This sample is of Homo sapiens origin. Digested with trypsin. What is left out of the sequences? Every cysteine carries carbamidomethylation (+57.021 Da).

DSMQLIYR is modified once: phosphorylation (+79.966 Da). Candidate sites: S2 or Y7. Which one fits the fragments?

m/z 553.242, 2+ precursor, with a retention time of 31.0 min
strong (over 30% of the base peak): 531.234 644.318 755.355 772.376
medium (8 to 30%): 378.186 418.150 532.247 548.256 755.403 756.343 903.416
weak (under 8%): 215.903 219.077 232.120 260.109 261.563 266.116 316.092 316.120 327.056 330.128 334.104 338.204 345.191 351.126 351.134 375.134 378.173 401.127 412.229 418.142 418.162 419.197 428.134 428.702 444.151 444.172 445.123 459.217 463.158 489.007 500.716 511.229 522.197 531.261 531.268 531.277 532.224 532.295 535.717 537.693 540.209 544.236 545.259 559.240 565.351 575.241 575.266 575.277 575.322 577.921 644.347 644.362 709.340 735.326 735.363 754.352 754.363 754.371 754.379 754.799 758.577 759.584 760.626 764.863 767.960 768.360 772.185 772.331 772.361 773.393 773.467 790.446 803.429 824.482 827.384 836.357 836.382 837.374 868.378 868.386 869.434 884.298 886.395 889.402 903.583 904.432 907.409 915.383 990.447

The site is Y7, that is, DSMQLIY(+79.97)R. y3 at 531.234, y4 at 644.318 and y5 at 772.376 can be explained by Y7 but not by S2.

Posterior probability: 99%
Explained peaks: [(260.109, "internal-MQ"), (334.104, "b3"), (418.150, "y2"), (444.151, "b4-H2O"), (531.234, "y3"), (544.236, "precursor-H2O++"), (644.318, "y4"), (755.355, "y5-NH3"), (772.376, "y5"), (886.395, "y6-NH3"), (903.416, "y6"), (990.447, "y7")]